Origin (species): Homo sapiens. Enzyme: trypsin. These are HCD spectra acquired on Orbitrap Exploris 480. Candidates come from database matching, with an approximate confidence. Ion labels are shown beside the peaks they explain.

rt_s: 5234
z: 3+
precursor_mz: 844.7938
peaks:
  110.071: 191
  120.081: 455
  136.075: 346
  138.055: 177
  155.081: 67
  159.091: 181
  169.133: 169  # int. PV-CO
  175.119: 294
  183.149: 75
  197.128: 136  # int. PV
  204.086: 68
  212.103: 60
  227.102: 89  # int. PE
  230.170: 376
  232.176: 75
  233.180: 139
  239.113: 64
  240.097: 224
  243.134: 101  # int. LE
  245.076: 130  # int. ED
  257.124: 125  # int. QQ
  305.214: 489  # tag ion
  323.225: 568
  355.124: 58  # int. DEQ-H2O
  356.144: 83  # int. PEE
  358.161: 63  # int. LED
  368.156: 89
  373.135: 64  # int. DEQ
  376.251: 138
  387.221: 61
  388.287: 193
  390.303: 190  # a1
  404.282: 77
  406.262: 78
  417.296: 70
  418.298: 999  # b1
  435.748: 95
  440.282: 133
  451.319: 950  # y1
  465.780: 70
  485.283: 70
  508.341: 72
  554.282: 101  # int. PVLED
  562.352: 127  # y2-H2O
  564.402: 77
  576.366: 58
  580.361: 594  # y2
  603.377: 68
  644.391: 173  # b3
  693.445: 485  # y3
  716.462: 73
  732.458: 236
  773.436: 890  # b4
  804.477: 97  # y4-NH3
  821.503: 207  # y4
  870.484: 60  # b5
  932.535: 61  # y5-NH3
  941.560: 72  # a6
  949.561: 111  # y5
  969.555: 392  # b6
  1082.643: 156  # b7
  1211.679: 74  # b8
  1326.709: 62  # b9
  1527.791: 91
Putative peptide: [TMTpro]-LPEEPVLEDEQQQLEK[TMTpro]
Assignment confidence: 99%
Modified residues: a TMTpro tag on the N-terminus and a TMTpro tag on K16
Molecular formula: C99[13C]14H184N22[15N]4O38
Share of listed intensity explained: 59%
Backbone bonds with an ion: 13 of 15
Protein match: Intersectin-1 (ITSN1, Q15811)
Position in protein: 329-344
Protein's organism: Homo sapiens
Precursor neutral mass: 2531.360 Da